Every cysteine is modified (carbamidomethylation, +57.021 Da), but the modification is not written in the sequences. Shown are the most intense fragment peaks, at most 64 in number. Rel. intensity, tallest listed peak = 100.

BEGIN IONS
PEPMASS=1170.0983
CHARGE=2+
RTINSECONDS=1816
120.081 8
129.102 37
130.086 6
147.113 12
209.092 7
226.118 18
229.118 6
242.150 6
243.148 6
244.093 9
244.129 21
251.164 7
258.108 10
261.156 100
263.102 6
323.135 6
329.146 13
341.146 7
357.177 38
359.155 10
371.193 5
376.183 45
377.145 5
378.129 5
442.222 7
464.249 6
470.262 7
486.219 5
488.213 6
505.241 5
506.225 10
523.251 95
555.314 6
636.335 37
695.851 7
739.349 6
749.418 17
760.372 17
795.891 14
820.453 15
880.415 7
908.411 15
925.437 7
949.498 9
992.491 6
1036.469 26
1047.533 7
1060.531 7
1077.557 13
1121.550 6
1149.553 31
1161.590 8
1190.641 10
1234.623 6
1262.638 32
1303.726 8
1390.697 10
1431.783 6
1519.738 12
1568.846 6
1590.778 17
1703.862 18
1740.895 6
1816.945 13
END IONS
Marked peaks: 120.08 -> immonium F | 129.10 -> y1-H2O | 130.09 -> y1-NH3 | 147.11 -> y1 | 229.12 -> b2 | 242.15 -> internal QL | 244.09 -> internal DQ | 244.13 -> y2-NH3 | 258.11 -> internal QE | 261.16 -> y2 | 263.10 -> internal FD | 329.15 -> internal QEA | 357.18 -> b3 | 359.16 -> y3-NH3 | 371.19 -> internal QLE | 376.18 -> y3 | 377.15 -> internal FDN | 470.26 -> b4 | 486.22 -> internal DQLE | 505.24 -> y4-H2O | 506.23 -> y4-NH3 | 523.25 -> y4 | 636.34 -> y5 | 695.85 -> b12++ | 749.42 -> y6 | 760.37 -> b13++ | 795.89 -> b14++ | 820.45 -> y7 | 880.42 -> a8 | 908.41 -> b8 | 949.50 -> y8 | 1036.47 -> b9 | 1047.53 -> y18-NH3++ | 1060.53 -> y9-NH3 | 1077.56 -> y9 | 1149.55 -> b10 | 1161.59 -> precursor-NH3++ | 1190.64 -> y10 | 1262.64 -> b11 | 1303.73 -> y11 | 1390.70 -> b12 | 1431.78 -> y12 | 1519.74 -> b13 | 1568.85 -> y13 | 1590.78 -> b14 | 1703.86 -> b15 | 1740.90 -> y15 | 1816.95 -> b16
Peptide candidates: {"IDQLEGDHQLIQEALIFDNK": "99%"}
Modifications: none | Mass error: +0.7 ppm | Bond coverage: 17 of 19 | Observed mass: 2338.182 Da | Order not shown by the fragments: I1-D2, G6-D7

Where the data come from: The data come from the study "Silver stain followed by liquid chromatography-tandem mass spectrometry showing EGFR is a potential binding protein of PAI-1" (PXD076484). Organism(s): Homo sapiens. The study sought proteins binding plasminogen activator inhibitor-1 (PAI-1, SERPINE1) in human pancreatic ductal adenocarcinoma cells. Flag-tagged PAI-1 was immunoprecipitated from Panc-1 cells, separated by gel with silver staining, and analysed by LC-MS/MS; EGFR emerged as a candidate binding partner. Cleaved with trypsin. Instrument = Q Exactive Plus; fragmentation = HCD.